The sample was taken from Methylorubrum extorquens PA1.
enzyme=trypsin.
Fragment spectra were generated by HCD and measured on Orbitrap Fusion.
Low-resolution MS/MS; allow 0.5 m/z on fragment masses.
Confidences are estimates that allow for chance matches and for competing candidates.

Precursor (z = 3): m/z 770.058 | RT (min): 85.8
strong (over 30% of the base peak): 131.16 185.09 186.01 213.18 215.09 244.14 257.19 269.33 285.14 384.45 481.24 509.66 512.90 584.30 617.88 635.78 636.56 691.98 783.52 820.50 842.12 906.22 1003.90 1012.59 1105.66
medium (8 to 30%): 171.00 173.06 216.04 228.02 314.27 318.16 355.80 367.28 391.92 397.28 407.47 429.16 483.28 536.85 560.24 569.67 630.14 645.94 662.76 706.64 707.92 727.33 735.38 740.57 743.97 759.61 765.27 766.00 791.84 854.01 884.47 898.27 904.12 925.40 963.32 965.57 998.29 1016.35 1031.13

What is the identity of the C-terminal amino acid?
Arginine, i.e. R.

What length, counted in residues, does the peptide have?
Length: 21 residues.

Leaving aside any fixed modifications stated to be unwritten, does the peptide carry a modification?
No, none to report.

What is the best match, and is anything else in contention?
GGAVVMDNTWATPLLFPPHER
Probability correct: 99%

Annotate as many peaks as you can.
* 285.14 = b4+
* 318.16 = y5++
* 384.45 = b5+
* 391.92 = y6++
* 727.33 = b8-NH3+
* 963.32 = y16++
* 1012.59 = y17++
* 1105.66 = y9+

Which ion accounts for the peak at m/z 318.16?
The ion observed at m/z 318.16 is y5++. It represents the last 5 residues (PPHER), charge 2+.

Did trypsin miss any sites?
No.

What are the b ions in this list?
b4 and b5.

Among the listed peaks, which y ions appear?
y5, y6, y9, y16 and y17.